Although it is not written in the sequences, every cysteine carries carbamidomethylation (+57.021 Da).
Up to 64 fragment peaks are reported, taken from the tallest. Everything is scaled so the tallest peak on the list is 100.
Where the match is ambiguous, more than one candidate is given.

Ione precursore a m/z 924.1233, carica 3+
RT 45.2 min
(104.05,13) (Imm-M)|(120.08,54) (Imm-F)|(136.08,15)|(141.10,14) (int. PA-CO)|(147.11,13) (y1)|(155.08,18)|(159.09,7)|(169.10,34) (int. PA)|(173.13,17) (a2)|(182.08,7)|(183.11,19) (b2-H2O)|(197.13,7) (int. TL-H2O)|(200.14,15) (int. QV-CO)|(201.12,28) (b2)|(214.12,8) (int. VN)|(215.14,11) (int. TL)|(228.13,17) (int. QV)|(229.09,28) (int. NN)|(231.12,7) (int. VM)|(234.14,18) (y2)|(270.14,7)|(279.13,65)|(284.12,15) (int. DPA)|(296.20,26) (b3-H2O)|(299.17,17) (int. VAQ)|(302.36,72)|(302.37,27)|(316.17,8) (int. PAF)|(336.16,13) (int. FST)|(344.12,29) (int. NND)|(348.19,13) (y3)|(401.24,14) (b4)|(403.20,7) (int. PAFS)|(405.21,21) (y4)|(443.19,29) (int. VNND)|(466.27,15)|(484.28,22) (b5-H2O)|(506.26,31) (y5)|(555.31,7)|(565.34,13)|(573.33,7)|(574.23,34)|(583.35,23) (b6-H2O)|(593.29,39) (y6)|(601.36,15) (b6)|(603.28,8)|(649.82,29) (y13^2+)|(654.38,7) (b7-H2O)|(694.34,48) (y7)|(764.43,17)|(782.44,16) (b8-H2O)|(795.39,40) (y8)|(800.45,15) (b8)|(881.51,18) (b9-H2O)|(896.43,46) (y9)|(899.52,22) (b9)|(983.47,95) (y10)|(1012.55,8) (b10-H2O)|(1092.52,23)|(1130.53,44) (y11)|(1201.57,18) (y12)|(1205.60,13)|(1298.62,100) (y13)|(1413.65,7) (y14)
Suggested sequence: VTLSTVAQVMVNNDPAFSTTTSTGNSK
Confidence in the match: 99%
Next best: none found
Modifications: none; Formula: C116H192N32O44S; Precursor mass error: -0.4 ppm; Cleavages seen: 19 of 26; Stretches of unproven order: V1-T2, L3-S4, T5-V6, A7-Q8, M10-N13

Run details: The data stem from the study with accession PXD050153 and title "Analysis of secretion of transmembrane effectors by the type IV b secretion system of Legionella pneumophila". Species: Legionella pneumophila. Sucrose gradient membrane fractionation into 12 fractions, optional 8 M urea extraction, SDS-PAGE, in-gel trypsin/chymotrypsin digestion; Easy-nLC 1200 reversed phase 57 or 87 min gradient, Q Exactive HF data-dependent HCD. Peptides were generated by digestion with trypsin. Fragmentation mode: HCD.